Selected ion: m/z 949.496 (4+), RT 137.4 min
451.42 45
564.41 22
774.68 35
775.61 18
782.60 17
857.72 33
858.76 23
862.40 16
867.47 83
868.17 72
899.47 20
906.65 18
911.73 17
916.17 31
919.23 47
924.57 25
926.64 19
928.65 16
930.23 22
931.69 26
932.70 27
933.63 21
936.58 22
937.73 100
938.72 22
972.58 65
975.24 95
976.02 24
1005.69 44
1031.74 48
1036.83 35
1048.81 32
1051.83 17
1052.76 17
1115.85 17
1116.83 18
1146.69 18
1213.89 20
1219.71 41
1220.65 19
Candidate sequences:
#1 [TMTpro]-EVLVEDMVSQEEAQGLPSSELDAVENQLK[TMTpro] (90%)
Modifications: a TMTpro tag on the N-terminus and a TMTpro tag on K29 | Monoisotopic mass: 3793.9429 Da | Cleavages seen: 6 of 28 | Residues whose order the peaks leave open: E1-V8, S9-E11, E12-G15, P17-Q27
Annotated peaks: {"y1": 451.42, "y2": 564.41, "b11²⁺": 782.60, "y13²⁺": 867.47, "b14-H2O²⁺": 937.73, "b15²⁺": 975.24, "b16²⁺": 1031.74, "y18²⁺": 1116.83, "b8": 1219.71}

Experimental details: The sample material stems from Homo sapiens. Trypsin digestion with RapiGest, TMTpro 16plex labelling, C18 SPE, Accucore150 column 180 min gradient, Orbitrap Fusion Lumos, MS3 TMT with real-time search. Experimental condition: strain: HEK293T; material: cultured cells; extract: AHA-labelled newly synthesized proteins, streptavidin enrichment. enzyme=trypsin. Run on Orbitrap Fusion Lumos, fragmented with CID. MS2 resolution: low (0.5 m/z tolerance).